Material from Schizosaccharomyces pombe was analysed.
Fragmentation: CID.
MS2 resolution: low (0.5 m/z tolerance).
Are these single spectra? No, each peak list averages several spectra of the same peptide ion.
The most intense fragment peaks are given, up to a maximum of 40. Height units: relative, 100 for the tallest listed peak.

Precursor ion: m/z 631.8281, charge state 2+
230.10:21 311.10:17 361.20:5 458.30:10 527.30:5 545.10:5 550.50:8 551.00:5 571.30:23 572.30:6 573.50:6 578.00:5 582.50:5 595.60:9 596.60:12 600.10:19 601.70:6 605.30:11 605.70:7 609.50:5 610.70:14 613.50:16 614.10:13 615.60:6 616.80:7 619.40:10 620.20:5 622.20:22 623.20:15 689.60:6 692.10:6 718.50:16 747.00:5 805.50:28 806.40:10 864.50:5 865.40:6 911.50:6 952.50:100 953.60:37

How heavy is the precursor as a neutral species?
Applying (m/z − 1.00728) × 2 yields 1261.642 Da.

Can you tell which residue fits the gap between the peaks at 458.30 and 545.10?
gap=86.80; residue=serine (S); residue mass=87.03

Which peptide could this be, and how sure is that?
- YM(ox)FSFPITIK: 0.99

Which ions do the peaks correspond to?
y(3) at 361.20, y(5) at 571.30, y(6) at 718.50, y(7) at 805.50, y(8) at 952.50, y(9)^2+ at 550.50, b(2) at 311.10, b(3) at 458.30, b(4) at 545.10, b(5) at 692.10, b(4)-H2O at 527.30, y(5) isotope at 572.30, y(7) isotope at 806.40, y(8) isotope at 953.60